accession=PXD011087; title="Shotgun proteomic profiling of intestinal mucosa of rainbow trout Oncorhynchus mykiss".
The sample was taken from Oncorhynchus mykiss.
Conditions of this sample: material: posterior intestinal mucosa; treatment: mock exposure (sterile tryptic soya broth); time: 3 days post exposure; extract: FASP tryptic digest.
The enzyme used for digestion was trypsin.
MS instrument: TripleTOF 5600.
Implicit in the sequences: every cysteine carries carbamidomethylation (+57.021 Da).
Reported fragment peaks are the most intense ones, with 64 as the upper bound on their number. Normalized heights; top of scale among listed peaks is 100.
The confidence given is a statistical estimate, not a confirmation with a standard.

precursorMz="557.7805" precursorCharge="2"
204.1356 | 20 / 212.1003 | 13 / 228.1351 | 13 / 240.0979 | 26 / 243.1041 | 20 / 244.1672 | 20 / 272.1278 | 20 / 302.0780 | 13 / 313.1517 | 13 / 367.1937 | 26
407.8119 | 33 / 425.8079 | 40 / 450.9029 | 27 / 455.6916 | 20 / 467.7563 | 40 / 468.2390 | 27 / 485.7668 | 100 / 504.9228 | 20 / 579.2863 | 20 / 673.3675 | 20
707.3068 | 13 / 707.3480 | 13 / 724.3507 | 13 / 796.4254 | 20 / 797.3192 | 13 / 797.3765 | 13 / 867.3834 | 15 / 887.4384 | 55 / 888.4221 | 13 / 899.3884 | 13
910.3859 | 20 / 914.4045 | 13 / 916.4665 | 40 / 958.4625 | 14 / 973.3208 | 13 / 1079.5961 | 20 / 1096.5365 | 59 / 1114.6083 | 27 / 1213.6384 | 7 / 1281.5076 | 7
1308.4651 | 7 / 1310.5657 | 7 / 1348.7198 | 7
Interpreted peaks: 204.1356 (y2 +GK); 367.1937 (y3 +Y); 468.2390 (y4 +T); 724.3507 (y6 +QQ); 887.4384 (y7 +Y); 228.1351 (b2 +QV); 579.2863 (y5-NH3); 707.3480 (y6-NH3)
Proposed peptide: QVYQQTYGK
Confidence: almost certain
Competing matches: none
Modifications: none
Molecular formula: C50H75N13O16
Calculated monoisotopic mass: 1113.5455 Da
Error: +0.9 ppm
Bonds covered: 5 of 8
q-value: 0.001
Precursor neutral mass: 1113.546 Da